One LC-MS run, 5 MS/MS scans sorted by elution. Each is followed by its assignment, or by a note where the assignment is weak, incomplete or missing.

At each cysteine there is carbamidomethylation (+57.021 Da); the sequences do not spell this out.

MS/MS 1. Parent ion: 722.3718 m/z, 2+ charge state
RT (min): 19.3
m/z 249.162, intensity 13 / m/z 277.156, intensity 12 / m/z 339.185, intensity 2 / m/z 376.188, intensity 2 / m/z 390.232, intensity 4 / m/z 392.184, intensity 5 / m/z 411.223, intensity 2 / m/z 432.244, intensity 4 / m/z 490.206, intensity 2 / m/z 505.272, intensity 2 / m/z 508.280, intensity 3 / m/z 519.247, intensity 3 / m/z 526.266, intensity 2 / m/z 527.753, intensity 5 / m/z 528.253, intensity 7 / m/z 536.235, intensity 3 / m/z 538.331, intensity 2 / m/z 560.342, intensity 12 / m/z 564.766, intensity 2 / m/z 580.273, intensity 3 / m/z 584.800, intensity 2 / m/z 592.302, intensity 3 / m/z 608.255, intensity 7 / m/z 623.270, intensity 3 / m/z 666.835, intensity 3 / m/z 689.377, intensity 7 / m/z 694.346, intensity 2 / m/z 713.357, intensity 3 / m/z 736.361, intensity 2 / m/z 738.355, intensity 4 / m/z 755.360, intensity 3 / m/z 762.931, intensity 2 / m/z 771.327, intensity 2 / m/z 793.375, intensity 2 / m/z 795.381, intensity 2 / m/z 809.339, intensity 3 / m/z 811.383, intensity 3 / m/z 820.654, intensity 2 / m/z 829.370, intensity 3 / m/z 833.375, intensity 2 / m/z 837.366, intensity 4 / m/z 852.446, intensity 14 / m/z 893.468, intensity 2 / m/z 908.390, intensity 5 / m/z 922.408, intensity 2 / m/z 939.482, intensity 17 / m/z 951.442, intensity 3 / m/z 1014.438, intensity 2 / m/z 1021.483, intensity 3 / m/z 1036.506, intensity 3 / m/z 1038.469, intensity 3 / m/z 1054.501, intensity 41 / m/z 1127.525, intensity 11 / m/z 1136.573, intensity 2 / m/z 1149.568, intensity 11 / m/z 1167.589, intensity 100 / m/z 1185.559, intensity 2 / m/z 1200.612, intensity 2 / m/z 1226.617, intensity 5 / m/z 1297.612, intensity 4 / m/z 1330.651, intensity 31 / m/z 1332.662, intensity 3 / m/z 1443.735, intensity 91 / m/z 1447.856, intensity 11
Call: LYIDSYEKDVAK
Estimated probability: 99%
Precursor mass error: -0.2 ppm
Peak annotations:
a2 249.162
b2 277.156
b3 390.232
internal-YID 392.184
y4 432.244
b4 505.272
y9-NH3++ 519.247
y9++ 527.753
internal-YEKD 536.235
y5 560.342
b5 592.302
y6 689.377
precursor-H2O++ 713.357
b6 755.360
y7 852.446
y8 939.482
y9-H2O 1036.506
y9 1054.501
b9 1127.525
y10-H2O 1149.568
y10 1167.589
b10 1226.617
b11 1297.612
y11 1330.651
precursor 1443.735

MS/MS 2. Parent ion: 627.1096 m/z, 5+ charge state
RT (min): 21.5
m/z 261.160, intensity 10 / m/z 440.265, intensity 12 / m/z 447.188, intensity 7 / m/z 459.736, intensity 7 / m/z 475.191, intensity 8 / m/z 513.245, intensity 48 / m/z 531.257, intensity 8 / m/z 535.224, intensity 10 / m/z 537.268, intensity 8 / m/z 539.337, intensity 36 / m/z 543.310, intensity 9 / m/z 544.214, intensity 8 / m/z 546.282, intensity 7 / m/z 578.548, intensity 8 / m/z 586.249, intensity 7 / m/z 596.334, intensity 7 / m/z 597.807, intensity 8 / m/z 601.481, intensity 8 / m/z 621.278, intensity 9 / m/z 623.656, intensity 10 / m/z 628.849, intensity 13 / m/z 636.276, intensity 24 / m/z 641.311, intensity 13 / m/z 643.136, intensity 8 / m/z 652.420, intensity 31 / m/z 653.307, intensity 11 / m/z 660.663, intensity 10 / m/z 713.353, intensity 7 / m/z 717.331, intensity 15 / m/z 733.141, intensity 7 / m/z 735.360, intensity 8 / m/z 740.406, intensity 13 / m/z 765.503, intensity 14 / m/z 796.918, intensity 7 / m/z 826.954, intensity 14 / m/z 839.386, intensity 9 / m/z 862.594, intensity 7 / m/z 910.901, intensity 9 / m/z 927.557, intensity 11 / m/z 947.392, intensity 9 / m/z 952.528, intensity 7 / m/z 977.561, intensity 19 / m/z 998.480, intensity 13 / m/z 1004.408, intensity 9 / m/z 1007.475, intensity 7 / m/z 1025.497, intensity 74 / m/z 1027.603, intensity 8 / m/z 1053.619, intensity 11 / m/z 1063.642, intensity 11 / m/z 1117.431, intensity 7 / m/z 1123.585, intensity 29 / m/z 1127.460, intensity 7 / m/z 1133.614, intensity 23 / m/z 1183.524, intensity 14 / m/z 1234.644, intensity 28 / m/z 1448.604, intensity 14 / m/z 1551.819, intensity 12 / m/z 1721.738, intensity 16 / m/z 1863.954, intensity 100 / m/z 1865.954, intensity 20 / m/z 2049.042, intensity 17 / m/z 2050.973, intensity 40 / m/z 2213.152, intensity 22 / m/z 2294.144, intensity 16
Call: FLCTGGVSPYADPNTCRGDSGGPLIVHKR
Estimated probability: 90%
Precursor mass error: +1.3 ppm
Peak annotations:
b2 261.160
y3 440.265
y4 539.337
b6 636.276
y5 652.420
b7-H2O 717.331
b7 735.360
y6 765.503
y19++ 1025.497
y10 1063.642
y14 1551.819
y17 1863.954

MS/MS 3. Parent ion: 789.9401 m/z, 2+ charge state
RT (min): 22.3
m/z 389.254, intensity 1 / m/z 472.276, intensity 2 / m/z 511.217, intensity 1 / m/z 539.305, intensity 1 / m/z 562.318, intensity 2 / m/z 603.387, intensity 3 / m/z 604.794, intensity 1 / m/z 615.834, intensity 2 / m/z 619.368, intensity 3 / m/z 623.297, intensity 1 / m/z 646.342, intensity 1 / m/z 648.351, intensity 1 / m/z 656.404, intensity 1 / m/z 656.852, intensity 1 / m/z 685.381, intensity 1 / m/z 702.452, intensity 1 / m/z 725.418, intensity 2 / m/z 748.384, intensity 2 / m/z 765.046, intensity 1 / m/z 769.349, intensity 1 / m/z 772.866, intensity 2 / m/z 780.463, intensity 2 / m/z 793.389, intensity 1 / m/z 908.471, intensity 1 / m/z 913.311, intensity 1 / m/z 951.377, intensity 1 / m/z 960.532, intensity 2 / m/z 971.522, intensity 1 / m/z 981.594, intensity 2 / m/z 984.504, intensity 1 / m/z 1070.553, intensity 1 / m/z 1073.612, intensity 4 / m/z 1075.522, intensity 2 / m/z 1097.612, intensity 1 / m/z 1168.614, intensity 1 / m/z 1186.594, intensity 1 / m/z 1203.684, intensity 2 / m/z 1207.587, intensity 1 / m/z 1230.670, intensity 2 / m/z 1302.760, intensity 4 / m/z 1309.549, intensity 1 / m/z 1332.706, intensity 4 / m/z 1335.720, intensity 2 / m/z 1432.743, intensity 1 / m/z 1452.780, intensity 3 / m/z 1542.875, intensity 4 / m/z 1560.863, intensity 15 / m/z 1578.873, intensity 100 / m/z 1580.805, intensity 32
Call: EFTKLEEVLTNKK
Estimated probability: 90%
Precursor mass error: -0.5 ppm
Peak annotations:
y3 389.254
y5 603.387
y6 702.452
y12++ 725.418
b6 748.384
y8 960.532
y9 1073.612
y11 1302.760
b12 1432.743
precursor 1578.873

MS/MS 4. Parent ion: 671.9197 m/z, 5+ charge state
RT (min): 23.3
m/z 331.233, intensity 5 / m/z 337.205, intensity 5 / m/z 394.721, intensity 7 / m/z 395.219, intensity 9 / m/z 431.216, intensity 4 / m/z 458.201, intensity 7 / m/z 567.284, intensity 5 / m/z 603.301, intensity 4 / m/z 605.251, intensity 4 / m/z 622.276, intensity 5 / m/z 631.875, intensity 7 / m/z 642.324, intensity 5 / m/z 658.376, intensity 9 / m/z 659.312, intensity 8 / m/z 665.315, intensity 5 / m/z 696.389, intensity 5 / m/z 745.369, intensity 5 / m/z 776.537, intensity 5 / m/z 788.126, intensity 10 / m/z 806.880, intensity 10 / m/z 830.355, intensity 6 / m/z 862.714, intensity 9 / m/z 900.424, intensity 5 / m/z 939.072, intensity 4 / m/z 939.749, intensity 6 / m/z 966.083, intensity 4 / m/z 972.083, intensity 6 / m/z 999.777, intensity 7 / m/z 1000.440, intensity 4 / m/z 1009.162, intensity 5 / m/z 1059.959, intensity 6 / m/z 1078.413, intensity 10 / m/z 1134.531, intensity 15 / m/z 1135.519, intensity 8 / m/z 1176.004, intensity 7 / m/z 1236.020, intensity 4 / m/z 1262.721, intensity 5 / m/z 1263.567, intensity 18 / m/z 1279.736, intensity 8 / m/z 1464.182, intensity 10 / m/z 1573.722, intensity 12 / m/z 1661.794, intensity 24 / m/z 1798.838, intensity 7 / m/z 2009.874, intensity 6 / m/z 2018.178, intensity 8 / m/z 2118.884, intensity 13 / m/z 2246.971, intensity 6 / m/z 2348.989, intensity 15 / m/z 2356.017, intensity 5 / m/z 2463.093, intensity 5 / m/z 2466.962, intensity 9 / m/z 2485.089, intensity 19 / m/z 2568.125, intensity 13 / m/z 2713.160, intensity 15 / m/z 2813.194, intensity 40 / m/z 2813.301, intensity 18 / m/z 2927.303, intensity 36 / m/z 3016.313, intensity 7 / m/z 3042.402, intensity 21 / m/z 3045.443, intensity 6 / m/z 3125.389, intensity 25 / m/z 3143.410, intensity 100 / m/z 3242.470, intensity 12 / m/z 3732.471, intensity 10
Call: LVTDLTKVHTECCHGDLLECADDRADLAK
Estimated probability: 99%
Precursor mass error: -0.6 ppm
Peak annotations:
y3 331.233
y6++ 337.205
y7++ 394.721
internal-TDLT 431.216
internal-ADDR 458.201
y13++ 745.369
y18++ 1059.959
y10 1134.531
y11 1263.567
y25++ 1464.182
y15 1661.794
y16 1798.838
y18 2118.884
y20 2348.989
b22 2568.125
y23 2713.160
y25 2927.303
y26 3042.402
y27-H2O 3125.389
y27 3143.410
y28 3242.470

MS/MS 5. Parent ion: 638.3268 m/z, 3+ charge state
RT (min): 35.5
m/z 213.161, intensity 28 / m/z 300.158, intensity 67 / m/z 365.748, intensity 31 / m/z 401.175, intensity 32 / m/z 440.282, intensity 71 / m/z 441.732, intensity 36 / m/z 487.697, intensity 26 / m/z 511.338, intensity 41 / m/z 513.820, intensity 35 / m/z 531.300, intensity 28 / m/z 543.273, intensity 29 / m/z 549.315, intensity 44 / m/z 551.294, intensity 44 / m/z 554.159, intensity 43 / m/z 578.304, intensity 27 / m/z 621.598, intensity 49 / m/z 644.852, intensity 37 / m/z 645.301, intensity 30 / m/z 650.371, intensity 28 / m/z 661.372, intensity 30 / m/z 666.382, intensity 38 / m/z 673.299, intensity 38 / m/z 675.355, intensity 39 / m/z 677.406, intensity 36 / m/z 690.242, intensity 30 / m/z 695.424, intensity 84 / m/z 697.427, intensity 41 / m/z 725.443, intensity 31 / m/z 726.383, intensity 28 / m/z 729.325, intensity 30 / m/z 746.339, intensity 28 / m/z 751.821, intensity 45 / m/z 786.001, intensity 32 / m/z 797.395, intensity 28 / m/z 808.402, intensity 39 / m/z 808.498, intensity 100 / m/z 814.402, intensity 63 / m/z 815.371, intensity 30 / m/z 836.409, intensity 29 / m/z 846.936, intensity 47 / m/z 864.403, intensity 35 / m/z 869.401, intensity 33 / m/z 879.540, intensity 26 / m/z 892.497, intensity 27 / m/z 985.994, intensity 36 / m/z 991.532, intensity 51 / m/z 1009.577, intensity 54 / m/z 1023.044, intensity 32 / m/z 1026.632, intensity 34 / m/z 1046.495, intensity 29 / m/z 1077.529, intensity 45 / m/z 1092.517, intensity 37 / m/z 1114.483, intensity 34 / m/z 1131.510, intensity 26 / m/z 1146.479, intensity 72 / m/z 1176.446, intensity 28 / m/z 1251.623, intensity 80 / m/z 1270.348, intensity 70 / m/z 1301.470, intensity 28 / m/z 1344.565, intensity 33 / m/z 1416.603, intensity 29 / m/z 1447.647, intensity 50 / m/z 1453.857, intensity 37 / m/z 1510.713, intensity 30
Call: DGLLDDEEFALANHLIK
Estimated probability: 60%
Peak annotations:
y8++ 440.282
y6 695.424
y7 808.498
y8 879.540
y9-NH3 1009.577

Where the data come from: The sample is from Homo sapiens. Digested with trypsin. Measurements were performed with maXis as the instrument.